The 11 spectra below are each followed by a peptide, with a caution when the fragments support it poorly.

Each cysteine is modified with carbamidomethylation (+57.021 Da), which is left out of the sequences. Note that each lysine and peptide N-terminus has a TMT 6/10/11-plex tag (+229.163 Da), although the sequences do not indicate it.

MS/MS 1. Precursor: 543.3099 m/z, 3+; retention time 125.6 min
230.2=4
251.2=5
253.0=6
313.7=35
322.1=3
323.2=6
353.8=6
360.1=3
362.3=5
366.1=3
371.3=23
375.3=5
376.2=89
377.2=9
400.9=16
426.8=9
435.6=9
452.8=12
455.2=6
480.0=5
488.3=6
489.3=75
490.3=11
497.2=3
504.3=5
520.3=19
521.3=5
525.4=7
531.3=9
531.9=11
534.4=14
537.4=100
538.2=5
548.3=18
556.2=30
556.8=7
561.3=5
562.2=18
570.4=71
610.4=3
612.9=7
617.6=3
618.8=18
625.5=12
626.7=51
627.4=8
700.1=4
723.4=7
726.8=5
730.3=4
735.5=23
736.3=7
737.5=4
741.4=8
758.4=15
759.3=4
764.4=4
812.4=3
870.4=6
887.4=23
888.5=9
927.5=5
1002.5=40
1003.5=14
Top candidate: GNFPLEDHLK
Posterior probability: 99%
Mods: only the fixed ones | Intensity explained: 66% | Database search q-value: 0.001
Identified fragments: 376.2 [y1] | 489.3 [y2] | 313.7 [y3²⁺] | 741.4 [y4] | 870.4 [y5] | 548.3 [b3] | 758.4 [b5] | 887.4 [b6] | 1002.5 [b7] | 570.4 [b8²⁺] | 626.7 [b9²⁺] | 723.4 [y4-H2O] | 426.8 [y5-H2O²⁺] | 531.9 [y7-H2O²⁺] | 531.3 [b3-NH3] | 520.3 [a3] | 435.6 [y5²⁺ or b6-H2O²⁺] | 537.4 [prec-H2O³⁺] | 377.2 [y1 isotope] | 490.3 [y2 isotope] | 759.3 [b5 isotope] | 888.5 [b6 isotope] | 1003.5 [b7 isotope]

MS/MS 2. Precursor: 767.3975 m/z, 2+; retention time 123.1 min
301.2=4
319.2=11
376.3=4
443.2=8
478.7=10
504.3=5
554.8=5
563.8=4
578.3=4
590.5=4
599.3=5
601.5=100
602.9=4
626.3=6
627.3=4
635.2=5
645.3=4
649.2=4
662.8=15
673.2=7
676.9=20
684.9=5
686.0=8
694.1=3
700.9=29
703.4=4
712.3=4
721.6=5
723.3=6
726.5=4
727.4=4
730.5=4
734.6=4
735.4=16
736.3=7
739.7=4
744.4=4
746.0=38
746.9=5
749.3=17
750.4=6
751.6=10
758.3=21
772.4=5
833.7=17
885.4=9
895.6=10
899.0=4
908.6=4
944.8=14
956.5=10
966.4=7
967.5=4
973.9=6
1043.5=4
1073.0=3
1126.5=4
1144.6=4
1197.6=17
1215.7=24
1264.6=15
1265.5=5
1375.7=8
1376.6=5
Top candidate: SCPVVIASTAHY
Posterior probability: 99%
Mods: only the fixed ones | Intensity explained: 25% | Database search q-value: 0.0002
Identified fragments: 319.2 [y2] | 578.3 [y5] | 649.2 [y6] | 673.2 [b4] | 772.4 [b5] | 885.4 [b6] | 956.5 [b7] | 1043.5 [b8] | 1144.6 [b9] | 1215.7 [b10] | 676.9 [b11²⁺] | 301.2 [y2-H2O] | 1126.5 [b9-H2O] | 1197.6 [b10-H2O] | 645.3 [a4] | 758.3 [prec-H2O²⁺]

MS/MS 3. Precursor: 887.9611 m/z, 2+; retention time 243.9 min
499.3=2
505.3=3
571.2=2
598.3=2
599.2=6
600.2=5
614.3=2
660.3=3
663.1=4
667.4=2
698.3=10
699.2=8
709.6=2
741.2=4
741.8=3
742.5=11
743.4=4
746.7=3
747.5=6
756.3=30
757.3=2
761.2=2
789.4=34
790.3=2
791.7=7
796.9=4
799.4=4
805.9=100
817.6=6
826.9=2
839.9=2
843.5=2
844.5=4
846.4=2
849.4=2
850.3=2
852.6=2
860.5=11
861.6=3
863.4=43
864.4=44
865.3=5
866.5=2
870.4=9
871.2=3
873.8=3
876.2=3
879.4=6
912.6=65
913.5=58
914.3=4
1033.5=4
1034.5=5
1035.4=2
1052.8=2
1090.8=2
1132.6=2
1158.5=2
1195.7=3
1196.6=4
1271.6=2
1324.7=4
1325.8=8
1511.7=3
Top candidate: VVADGAGLPGEEWVF
Posterior probability: 99%
Mods: only the fixed ones | Intensity explained: 24% | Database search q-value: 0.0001
Identified fragments: 863.4 [y7] | 1033.5 [y9] | 499.3 [b3] | 614.3 [b4] | 742.5 [b6] | 799.4 [b7] | 912.6 [b8] | 1195.7 [b11] | 1324.7 [b12] | 743.4 [b6 isotope]

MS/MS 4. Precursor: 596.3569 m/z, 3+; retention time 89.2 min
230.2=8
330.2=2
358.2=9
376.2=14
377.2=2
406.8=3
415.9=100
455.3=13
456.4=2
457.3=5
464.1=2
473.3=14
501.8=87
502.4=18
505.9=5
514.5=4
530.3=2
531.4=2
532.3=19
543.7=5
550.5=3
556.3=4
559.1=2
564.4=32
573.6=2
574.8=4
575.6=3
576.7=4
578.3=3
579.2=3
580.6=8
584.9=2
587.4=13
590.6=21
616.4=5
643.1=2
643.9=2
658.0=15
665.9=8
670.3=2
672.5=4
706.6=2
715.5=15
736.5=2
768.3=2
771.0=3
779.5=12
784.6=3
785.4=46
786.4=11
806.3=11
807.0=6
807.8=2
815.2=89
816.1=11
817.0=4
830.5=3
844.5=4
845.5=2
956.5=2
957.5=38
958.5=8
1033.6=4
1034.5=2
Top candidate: QVVNDGDKPK
Posterior probability: 99%
Mods: only the fixed ones | Intensity explained: 57% | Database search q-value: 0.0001
Identified fragments: 376.2 [y1] | 473.3 [y2] | 830.5 [y3] | 415.9 [y3²⁺] | 501.8 [y5²⁺] | 616.4 [y7²⁺] | 665.9 [y8²⁺] | 715.5 [y9²⁺] | 358.2 [b1] | 457.3 [b2] | 556.3 [b3] | 670.3 [b4] | 785.4 [b5] | 957.5 [b7] | 658.0 [b8²⁺] | 455.3 [y2-H2O] | 330.2 [a1] | 590.6 [prec-H2O³⁺] | 377.2 [y1 isotope] | 786.4 [b5 isotope] | 958.5 [b7 isotope]

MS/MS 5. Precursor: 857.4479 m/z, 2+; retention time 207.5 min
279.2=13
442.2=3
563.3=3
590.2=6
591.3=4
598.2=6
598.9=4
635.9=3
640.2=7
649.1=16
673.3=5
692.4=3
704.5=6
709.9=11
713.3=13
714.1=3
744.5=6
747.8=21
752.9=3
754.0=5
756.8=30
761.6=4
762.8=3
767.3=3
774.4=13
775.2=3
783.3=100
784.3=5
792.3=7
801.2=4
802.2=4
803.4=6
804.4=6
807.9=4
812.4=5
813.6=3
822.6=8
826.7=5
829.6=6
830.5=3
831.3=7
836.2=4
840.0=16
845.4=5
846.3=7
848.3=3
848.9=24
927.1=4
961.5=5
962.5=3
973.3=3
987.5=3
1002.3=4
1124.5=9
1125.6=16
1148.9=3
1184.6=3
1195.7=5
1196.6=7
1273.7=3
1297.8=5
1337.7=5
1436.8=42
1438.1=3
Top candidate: LVTEMGTYATQSAL
Posterior probability: 85%
Competing matches: something unlisted [15%]
Mods: only the fixed ones | Intensity explained: 7% | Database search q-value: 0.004
Identified fragments: 590.2 [y6] | 442.2 [b2] | 803.4 [b5] | 961.5 [b7] | 1124.5 [b8] | 1195.7 [b9] | 962.5 [b7 isotope]

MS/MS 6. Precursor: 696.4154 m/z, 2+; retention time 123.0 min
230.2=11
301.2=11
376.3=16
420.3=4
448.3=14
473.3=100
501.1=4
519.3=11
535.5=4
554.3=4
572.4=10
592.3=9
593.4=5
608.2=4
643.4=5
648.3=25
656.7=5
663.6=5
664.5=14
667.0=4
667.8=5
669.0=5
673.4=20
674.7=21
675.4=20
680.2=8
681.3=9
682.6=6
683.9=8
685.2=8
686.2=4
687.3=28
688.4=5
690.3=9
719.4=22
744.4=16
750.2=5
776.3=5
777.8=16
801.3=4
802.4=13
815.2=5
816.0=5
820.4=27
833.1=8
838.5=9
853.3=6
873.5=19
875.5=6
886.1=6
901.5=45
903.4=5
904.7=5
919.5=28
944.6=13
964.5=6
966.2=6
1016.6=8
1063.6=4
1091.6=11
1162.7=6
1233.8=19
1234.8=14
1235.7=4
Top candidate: AFAEATVPK
Posterior probability: 99%
Mods: only the fixed ones | Intensity explained: 58% | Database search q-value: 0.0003
Identified fragments: 376.3 [y1] | 473.3 [y2] | 572.4 [y3] | 673.4 [y4] | 744.4 [y5] | 873.5 [y6] | 944.6 [y7] | 1091.6 [y8] | 301.2 [b1] | 448.3 [b2] | 519.3 [b3] | 648.3 [b4] | 719.4 [b5] | 820.4 [b6] | 919.5 [b7] | 1016.6 [b8] | 554.3 [y3-H2O] | 802.4 [b6-H2O] | 901.5 [b7-H2O] | 420.3 [a2] | 687.3 [prec-H2O²⁺]

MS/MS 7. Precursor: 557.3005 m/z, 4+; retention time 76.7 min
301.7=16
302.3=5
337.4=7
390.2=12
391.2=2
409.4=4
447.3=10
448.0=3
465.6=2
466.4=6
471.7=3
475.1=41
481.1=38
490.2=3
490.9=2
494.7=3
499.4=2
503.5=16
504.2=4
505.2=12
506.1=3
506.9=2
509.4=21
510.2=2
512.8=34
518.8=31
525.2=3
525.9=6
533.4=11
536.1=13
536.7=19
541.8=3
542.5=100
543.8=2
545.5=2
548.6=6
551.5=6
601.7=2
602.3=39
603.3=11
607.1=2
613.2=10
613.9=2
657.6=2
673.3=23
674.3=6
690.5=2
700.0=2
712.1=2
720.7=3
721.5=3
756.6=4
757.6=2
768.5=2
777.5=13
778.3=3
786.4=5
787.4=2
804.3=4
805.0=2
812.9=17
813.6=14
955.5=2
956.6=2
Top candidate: KNNIHCNTIAPN[Deamidated]AGSR
Posterior probability: 95%
Mods: deamidation on N12 | Intensity explained: 59% | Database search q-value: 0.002
Identified fragments: 390.2 [y4] | 505.2 [y5] | 602.3 [y6] | 301.7 [y6²⁺] | 673.3 [y7] | 786.4 [y8] | 509.4 [y14³⁺] | 533.4 [b5²⁺] | 481.1 [b8³⁺] | 777.5 [b9²⁺] | 518.8 [b9³⁺] | 812.9 [b10²⁺] | 542.5 [b10³⁺] | 613.2 [b12³⁺ or b6²⁺] | 391.2 [y4 isotope] | 506.1 [y5 isotope] | 603.3 [y6 isotope] | 674.3 [y7 isotope] | 787.4 [y8 isotope]

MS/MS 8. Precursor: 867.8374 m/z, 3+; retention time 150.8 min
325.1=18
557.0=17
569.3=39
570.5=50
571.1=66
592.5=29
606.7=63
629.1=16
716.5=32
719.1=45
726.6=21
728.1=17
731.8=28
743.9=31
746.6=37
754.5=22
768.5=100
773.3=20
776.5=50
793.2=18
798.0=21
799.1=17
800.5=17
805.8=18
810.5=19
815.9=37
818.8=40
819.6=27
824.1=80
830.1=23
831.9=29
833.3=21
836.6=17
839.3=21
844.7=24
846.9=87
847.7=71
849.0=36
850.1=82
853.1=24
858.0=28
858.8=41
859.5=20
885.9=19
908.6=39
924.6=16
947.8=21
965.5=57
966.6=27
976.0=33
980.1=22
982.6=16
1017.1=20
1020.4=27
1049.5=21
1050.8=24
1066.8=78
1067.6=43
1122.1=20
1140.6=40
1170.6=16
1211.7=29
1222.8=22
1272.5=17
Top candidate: EKPPTEAPQVTGPIEVPVVR
Posterior probability: 99%
Mods: only the fixed ones | Intensity explained: 38% | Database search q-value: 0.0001
Identified fragments: 569.3 [y5] | 908.6 [y8] | 965.5 [y9] | 731.8 [y14²⁺] | 846.9 [y16²⁺] | 1122.1 [y19²⁺] | 716.5 [b2] | 1140.6 [b6] | 571.1 [b6²⁺] | 1211.7 [b7] | 606.7 [b7²⁺] | 719.1 [b9²⁺] | 768.5 [b10²⁺] | 818.8 [b11²⁺] | 1017.1 [b15²⁺] | 1066.8 [b16²⁺] | 966.6 [y9 isotope]

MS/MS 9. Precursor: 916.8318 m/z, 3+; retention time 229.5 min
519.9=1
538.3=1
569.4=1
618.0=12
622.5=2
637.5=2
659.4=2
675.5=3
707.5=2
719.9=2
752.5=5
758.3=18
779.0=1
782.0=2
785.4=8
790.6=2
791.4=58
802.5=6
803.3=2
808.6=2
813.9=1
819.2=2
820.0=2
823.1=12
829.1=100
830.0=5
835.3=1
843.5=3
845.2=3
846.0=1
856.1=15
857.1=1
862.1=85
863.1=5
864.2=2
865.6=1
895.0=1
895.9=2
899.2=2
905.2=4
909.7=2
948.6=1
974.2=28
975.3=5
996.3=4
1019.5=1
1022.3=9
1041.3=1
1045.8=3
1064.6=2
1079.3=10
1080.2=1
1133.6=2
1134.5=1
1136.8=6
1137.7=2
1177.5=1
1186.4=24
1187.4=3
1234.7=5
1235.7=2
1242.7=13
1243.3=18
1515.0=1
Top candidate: ENSVVFNNTPKEEPIDVIVF
Posterior probability: 99%
Mods: only the fixed ones | Intensity explained: 29% | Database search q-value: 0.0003
Identified fragments: 802.5 [y7] | 996.3 [y15²⁺] | 1045.8 [y16²⁺] | 659.4 [b4] | 758.3 [b5] | 1234.7 [b9] | 618.0 [b9²⁺] | 845.2 [b11²⁺] | 974.2 [b13²⁺] | 1022.3 [b14²⁺] | 1079.3 [b15²⁺] | 1136.8 [b16²⁺] | 1186.4 [b17²⁺] | 1242.7 [b18²⁺] | 785.4 [y7-NH3] | 803.3 [y7 isotope] | 1235.7 [b9 isotope]

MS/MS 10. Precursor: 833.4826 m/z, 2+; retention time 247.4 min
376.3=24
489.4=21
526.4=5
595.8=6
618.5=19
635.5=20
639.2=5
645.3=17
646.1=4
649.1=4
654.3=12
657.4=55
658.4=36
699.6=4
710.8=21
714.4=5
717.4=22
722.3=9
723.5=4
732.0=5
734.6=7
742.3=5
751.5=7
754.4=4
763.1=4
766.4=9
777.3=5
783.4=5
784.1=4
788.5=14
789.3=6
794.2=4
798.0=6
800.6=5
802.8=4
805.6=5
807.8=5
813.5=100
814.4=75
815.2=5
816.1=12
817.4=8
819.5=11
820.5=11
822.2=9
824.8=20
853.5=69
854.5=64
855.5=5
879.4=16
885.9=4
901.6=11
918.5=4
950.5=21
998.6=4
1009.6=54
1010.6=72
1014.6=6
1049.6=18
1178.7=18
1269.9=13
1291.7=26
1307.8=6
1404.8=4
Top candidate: no confident match

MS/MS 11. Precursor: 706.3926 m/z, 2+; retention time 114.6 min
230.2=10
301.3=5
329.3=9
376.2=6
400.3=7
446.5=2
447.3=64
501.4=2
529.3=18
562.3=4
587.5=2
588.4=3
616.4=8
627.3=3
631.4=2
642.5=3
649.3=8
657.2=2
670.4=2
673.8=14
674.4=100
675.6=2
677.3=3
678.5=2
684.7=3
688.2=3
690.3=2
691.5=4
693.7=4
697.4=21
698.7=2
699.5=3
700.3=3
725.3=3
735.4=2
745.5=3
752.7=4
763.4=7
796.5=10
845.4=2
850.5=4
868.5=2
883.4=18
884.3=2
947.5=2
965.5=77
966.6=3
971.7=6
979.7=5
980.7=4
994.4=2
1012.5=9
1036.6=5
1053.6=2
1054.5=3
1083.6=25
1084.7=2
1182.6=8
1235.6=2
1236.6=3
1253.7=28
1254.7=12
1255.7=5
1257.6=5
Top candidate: VAESFSDAK
Posterior probability: 99%
Mods: only the fixed ones | Intensity explained: 55% | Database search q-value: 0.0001
Identified fragments: 376.2 [y1] | 447.3 [y2] | 562.3 [y3] | 649.3 [y4] | 796.5 [y5] | 883.4 [y6] | 1012.5 [y7] | 1083.6 [y8] | 329.3 [b1] | 400.3 [b2] | 529.3 [b3] | 616.4 [b4] | 763.4 [b5] | 850.5 [b6] | 965.5 [b7] | 1036.6 [b8] | 631.4 [y4-H2O] | 994.4 [y7-H2O] | 745.5 [b5-H2O] | 947.5 [b7-H2O] | 301.3 [a1] | 501.4 [a3] | 588.4 [a4] | 735.4 [a5] | 697.4 [prec-H2O²⁺] | 884.3 [y6 isotope] | 966.6 [b7 isotope] | 1084.7 [y8 isotope]

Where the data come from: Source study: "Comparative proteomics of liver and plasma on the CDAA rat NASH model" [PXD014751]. Sample: Rattus norvegicus. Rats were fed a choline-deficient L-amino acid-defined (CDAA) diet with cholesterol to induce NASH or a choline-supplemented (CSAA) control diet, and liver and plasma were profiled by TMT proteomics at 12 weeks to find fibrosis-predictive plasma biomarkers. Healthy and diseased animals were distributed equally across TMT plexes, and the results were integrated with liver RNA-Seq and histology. Experimental condition: strain: Han Wistar (RjHan:WI); time: 12 weeks on diet; diet: CDAA and CSAA animals mixed in one TMT plex. Digest: trypsin. Tandem mass spectra were obtained on Orbitrap Fusion Lumos by means of CID fragmentation. Expect fragment mass errors of up to 0.5 m/z.